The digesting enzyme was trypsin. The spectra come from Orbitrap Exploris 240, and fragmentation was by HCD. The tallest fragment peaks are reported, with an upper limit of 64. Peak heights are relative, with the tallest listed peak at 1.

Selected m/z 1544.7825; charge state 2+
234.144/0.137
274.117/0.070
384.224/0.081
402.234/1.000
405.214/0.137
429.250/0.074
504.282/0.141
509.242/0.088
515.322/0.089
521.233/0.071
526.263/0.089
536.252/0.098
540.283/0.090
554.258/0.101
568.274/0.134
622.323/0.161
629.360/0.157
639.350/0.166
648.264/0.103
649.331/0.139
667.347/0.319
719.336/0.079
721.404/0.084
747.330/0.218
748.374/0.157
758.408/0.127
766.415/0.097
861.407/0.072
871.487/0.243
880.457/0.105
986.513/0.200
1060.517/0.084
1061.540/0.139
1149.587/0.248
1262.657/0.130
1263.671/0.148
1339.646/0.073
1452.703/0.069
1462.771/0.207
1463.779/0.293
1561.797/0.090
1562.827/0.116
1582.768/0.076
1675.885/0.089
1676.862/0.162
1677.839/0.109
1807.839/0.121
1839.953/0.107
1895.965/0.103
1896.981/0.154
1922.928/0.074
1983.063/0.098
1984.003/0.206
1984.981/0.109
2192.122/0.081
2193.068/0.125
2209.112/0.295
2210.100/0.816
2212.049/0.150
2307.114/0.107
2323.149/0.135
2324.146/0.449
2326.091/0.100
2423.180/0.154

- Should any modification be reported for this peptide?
  The answer is no.

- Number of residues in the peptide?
  It has 28 residues.

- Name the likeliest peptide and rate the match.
  1) VYGSFLVNPESGYNVSLLYDLENLPASK: 0.99

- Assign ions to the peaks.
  [(234.14, "y2"), (384.22, "y4-H2O"), (402.23, "y4"), (405.21, "int(GSFL)"), (515.32, "y5"), (526.26, "a5"), (536.25, "b5-H2O"), (554.26, "b5"), (629.36, "y6"), (639.35, "a6"), (648.26, "int(PESGYN)"), (649.33, "b6-H2O"), (667.35, "b6"), (758.41, "y7"), (766.42, "b7"), (871.49, "y8"), (880.46, "b8"), (986.51, "y9"), (1149.59, "y10"), (1262.66, "y11"), (1263.67, "y11 M+1"), (1462.77, "y13"), (1463.78, "y13 M+1"), (1675.89, "y15"), (1895.97, "y17"), (1896.98, "y17 M+1"), (1922.93, "b18-NH3"), (2209.11, "y20"), (2323.15, "y21")]

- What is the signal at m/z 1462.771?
  The signal at m/z 1462.771 corresponds to y13, namely the last 13 residues (SLLYDLENLPASK), charge 1+.